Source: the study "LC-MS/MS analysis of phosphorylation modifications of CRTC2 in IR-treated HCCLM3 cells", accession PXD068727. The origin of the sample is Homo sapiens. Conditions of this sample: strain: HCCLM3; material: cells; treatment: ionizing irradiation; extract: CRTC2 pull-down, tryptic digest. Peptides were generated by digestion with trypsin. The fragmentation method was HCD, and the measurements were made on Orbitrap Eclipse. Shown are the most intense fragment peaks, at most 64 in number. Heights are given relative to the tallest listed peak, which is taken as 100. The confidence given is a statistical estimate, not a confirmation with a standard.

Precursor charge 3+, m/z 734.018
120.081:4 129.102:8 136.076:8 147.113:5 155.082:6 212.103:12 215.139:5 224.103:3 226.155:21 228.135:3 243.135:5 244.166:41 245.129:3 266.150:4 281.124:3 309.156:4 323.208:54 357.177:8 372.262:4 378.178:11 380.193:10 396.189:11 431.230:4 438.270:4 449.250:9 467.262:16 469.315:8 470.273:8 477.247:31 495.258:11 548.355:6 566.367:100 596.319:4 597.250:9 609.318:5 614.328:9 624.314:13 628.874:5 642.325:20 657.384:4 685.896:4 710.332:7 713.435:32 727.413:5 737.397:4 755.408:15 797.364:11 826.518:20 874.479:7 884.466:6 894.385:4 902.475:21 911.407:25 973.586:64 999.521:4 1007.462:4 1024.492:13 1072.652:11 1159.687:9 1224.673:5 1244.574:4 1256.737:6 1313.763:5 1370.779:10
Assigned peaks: 597.250 (y4), 710.332 (y5), 797.364 (y6), 911.407 (y7), 1024.492 (y8), 1244.574 (y10), 243.135 (b2), 357.177 (b3), 894.385 (y7-NH3), 1007.462 (y8-NH3), 215.139 (a2), 136.076 (imm Y)
Proposed sequence: LENINGVTDGYLNSLC(cys)TVR
Certainty: 35%
Also possible: none close
Neutral mass: 2199.032 Da